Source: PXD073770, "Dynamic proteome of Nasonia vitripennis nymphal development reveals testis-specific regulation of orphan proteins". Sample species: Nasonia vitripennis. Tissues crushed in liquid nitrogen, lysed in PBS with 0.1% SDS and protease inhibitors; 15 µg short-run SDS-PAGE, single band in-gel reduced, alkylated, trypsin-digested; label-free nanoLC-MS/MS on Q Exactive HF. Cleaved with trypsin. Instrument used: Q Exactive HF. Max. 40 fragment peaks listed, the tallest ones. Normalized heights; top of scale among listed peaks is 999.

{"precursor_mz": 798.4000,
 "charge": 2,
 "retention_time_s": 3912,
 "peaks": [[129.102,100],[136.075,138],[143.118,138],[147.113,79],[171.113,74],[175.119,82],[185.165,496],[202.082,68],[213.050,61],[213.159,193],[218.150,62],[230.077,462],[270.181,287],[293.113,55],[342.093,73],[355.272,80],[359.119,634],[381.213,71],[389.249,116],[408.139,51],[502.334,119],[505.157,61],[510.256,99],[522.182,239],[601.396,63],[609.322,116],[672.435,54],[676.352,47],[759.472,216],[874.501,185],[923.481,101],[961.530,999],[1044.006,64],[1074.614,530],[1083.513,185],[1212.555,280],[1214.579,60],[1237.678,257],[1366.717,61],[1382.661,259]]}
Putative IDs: {"NDEYISDSAVITIR": "high"}
Mass error: +1.0 ppm
Explained intensity: 65%
Matched peaks:
m/z 961.530: y9
m/z 359.119: b3
m/z 1074.614: y10
m/z 230.077: b2
m/z 1237.678: y11
m/z 522.182: b4
m/z 759.472: y7
m/z 874.501: y8
m/z 143.118: int AV-CO
m/z 136.075: imm Y
m/z 502.334: y4
m/z 389.249: y3
m/z 175.119: y1
m/z 171.113: int AV
m/z 342.093: b3-NH3
m/z 202.082: a2
m/z 601.396: y5
m/z 1366.717: y12
m/z 505.157: b4-NH3
m/z 213.050: b2-NH3
m/z 293.113: int EY
m/z 672.435: y6
m/z 408.139: int DEY
Probably mixed in: VIGIEC(cam)SNIVEYAK, charge 2, m/z 797.91; its peaks: y1 147.113, b2 213.159, y2 218.150, b3 270.181, y3 381.213, y4 510.256, y5 609.322, y8 923.481, y9 1083.513, y10 1212.555, y12 1382.661